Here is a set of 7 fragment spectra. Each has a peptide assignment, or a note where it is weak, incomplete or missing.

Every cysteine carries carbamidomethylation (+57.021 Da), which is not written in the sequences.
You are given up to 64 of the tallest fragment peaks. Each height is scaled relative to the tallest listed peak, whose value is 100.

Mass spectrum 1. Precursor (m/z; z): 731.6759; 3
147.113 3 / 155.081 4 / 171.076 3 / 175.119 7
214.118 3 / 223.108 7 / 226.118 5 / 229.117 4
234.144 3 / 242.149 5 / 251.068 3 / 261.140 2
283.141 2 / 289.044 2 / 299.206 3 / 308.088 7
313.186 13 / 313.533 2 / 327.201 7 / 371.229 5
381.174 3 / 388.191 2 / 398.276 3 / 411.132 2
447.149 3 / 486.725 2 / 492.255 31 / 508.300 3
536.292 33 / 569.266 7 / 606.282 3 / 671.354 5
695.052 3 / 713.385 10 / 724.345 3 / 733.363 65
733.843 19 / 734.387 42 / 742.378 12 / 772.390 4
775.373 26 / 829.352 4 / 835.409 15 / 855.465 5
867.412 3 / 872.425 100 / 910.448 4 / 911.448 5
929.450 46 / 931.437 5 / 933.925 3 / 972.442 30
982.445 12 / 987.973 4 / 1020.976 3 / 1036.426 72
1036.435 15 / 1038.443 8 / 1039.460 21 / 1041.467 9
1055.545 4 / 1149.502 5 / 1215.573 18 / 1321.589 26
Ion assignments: int(GP) 155.081, int(P[Oxidation]G) 171.076, y1 175.119, int(PQ) 226.118, int(GPQ) 283.141, int(PPGE) 381.174, y7++ 388.191, y4 492.255, a6 508.300, b6 536.292, y11-NH3++ 569.266, y7 775.373, b9 835.409, y8 872.425, y9-H2O 911.448, y9 929.450, b10 982.445, b11 1039.460, b14 1321.589
Proposed peptides:
1. RGPPGAP[Oxidation]GEM[Oxidation]GPQGPPGEP[Oxidation]GFR - 35%

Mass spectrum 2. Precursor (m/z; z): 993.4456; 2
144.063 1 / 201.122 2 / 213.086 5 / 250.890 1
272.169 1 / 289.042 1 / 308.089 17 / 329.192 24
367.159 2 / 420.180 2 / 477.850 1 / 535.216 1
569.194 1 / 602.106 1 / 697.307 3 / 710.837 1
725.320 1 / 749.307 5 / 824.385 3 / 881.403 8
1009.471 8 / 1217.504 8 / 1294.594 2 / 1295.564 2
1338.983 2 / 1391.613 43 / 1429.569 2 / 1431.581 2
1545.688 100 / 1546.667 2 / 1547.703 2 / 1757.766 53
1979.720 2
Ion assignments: a2 201.122, int(PD) 213.086, y2 272.169, y3 329.192, int(PDPG) 367.159, y8 824.385, y9 881.403, y10 1009.471, y14 1391.613, y16 1545.688, y18 1757.766
Proposed peptides:
1. DIPDPGPP[Oxidation]GDQGP[Oxidation]P[Oxidation]GPDGPR - 15%
2. DIPDPGPP[Oxidation]GDQGPP[Oxidation]GP[Oxidation]DGPR - 15%

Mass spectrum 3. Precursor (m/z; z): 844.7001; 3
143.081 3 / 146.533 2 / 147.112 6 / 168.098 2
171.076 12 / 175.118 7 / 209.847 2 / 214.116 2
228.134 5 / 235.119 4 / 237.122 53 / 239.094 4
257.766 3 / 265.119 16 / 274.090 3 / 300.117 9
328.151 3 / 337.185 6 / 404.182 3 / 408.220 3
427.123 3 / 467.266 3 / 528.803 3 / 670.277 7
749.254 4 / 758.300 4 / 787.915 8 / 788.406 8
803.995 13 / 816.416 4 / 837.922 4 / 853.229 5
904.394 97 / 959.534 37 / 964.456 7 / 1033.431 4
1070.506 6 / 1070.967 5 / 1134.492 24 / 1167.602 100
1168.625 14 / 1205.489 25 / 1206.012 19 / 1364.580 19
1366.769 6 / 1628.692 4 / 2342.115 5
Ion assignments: no assignments
Proposed peptides: not identified

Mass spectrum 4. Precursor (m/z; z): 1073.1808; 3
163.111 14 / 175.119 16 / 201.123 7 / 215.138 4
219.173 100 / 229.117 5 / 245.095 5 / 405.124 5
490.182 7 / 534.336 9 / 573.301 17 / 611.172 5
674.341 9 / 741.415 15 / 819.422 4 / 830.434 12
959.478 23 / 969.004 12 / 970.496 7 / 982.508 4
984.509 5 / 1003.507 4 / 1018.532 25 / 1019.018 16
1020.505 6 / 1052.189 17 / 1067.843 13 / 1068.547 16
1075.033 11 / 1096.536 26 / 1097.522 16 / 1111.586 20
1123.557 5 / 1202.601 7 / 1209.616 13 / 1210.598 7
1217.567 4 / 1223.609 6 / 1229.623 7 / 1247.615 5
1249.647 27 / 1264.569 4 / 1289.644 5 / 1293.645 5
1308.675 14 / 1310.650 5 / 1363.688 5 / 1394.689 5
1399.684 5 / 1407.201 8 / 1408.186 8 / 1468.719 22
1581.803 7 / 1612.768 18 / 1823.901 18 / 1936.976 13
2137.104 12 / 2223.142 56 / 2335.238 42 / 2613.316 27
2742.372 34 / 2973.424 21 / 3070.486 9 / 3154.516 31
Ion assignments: y1 175.119, int(LS) 201.123, b2 245.095, b3 405.124, y5 573.301, y6 674.341, y7 830.434, y8 959.478, y16++ 969.004, y17++ 1018.532, y9 1096.536, y19++ 1111.586, y10 1209.616, y21++ 1249.647, y11 1308.675, y24++ 1407.201, y12 1468.719, y13 1581.803, y15 1823.901, y16 1936.976, y20 2335.238, y22 2613.316, y23 2742.372, y25 2973.424, y26 3070.486
Proposed peptides:
1. M[Oxidation]PCAEDYLSVVLNQLCVLHEK[Formyl]TPVSDR - 45%
2. MP[Oxidation]CAEDYLSVVLNQLCVLHEK[Formyl]TPVSDR - 45%

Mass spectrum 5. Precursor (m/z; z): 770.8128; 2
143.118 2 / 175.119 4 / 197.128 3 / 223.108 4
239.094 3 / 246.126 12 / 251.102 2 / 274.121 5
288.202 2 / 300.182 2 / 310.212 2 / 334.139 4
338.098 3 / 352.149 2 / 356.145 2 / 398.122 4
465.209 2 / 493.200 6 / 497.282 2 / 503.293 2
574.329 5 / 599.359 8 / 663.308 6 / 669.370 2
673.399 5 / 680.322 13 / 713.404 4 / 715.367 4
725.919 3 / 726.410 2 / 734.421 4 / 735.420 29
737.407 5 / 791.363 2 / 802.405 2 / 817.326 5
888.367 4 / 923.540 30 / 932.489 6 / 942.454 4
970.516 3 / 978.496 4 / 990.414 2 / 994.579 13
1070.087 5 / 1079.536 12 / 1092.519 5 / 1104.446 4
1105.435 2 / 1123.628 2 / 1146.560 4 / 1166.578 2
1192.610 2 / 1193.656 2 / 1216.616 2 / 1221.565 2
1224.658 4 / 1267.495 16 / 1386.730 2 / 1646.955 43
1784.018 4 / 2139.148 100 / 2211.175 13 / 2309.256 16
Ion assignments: y1 175.119, a2 246.126, b2 274.121, y6 817.326, y7 888.367, y9 1104.446, y10 1267.495
Proposed peptides:
1. CIYN[Deamidated]TAGFYCDR - 65%

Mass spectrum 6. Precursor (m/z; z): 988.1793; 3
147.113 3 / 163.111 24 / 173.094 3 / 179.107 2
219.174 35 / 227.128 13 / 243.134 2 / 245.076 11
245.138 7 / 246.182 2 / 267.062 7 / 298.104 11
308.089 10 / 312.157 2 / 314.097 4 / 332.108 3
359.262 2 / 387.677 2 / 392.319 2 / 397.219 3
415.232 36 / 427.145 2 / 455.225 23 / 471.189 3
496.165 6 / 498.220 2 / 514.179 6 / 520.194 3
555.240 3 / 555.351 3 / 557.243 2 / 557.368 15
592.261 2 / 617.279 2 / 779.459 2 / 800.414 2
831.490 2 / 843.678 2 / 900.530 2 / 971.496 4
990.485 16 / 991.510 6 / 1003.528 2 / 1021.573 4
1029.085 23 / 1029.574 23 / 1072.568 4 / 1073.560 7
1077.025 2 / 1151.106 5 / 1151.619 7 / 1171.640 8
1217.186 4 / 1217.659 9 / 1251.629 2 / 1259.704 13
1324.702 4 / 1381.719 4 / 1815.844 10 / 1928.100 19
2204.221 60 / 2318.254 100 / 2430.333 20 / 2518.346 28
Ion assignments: y1 147.113, a2 173.094, int(LE) 243.134, int(DE) 245.076, y2 246.182, b3-H2O 298.104, int(DES-H2O) 314.097, int(DES) 332.108, y3 359.262, b4-H2O 427.145, b5-H2O 514.179, y16++ 779.459, y9 831.490, y20++ 1029.085, y22-NH3++ 1151.106, y24++ 1259.704, y26++ 1381.719, y19 1928.100, y21 2204.221, y22 2318.254, y24 2518.346
Proposed peptides:
1. EADESLNFEEQILEAAK[Methyl]SIAAATSALVK - 30%
2. EADESLNFEEQILE[Methyl]AAKSIAAATSALVK - 10%

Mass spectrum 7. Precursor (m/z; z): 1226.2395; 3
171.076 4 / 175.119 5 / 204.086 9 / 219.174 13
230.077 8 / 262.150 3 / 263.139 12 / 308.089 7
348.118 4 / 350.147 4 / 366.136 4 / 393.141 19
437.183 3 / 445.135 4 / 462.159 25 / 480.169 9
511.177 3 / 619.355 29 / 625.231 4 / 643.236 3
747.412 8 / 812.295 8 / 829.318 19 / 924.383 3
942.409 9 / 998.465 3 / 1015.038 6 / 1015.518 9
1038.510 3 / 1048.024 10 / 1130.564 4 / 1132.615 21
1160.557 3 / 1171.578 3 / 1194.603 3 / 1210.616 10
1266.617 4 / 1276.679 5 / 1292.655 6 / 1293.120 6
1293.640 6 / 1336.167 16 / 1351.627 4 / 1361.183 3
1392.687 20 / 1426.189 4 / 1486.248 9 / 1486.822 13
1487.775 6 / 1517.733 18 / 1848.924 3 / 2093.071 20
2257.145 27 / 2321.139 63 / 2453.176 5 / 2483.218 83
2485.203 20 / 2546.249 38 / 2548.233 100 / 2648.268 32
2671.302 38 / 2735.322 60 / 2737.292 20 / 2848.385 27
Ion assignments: y1 175.119, b2 230.077, y2 262.150, int(YW) 350.147, b3 393.141, int(SYW) 437.183, b4-H2O 462.159, b4 480.169, y5 619.355, b5-H2O 625.231, b5 643.236, y6 747.412, b6-NH3 812.295, b6 829.318, b7-H2O 924.383, b7 942.409, y18-NH3++ 1038.510, y10 1132.615, y13 1486.822, y26++ 1517.733, y18 2093.071, y20-CH4SO 2257.145, y20 2321.139, y23 2648.268, y24-CH4SO 2671.302, y24 2735.322, y25 2848.385
Proposed peptides:
1. NDYSYWLSTPEPMPM[Oxidation]SM[Oxidation]QP[Oxidation]LKGQSIQPFISR - 40%
2. NDYSYWLSTPEPMP[Oxidation]MSM[Oxidation]QP[Oxidation]LKGQSIQPFISR - 15%
3. NDYSYWLSTPEPMP[Oxidation]M[Oxidation]SMQP[Oxidation]LKGQSIQPFISR - 5%

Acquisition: The biological source of the sample is Homo sapiens. The protein sample was treated with trypsin for digestion. MS/MS acquired on Q Exactive.